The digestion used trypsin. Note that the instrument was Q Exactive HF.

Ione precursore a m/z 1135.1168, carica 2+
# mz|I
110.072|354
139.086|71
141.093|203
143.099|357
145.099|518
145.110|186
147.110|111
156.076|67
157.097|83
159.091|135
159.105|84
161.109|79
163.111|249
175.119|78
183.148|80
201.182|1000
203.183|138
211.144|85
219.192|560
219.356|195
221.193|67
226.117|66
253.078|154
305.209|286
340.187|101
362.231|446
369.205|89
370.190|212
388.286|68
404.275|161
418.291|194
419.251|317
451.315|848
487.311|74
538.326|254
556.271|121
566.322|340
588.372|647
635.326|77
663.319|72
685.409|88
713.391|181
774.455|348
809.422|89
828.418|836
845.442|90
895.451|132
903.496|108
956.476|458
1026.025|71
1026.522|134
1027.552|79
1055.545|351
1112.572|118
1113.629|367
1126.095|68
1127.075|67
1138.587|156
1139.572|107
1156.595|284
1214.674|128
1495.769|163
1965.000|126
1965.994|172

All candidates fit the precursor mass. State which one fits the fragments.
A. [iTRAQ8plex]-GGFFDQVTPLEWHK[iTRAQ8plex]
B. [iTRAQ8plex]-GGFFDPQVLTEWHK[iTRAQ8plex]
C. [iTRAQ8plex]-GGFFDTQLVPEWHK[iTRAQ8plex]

A, sequence [iTRAQ8plex]-GGFFDQVTPLEWHK[iTRAQ8plex].

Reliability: secure, 99%
Marked peaks: 451.315 -> y1; 588.372 -> y2; 774.455 -> y3; 903.496 -> y4; 1113.629 -> y6; 1214.674 -> y7; 362.231 -> b1; 419.251 -> b2; 566.322 -> b3; 713.391 -> b4; 828.418 -> b5; 956.476 -> b6; 1055.545 -> b7; 1156.595 -> b8; 1495.769 -> b11; 1138.587 -> b8-18; 1139.572 -> b8-17; 538.326 -> a3; 1027.552 -> a7; 1126.095 -> precursor-18^2; 183.148 -> internal PL-28; 211.144 -> internal PL; 340.187 -> internal PLE; 663.319 -> internal PLEWH; 110.072 -> imm(H); 159.091 -> imm(W)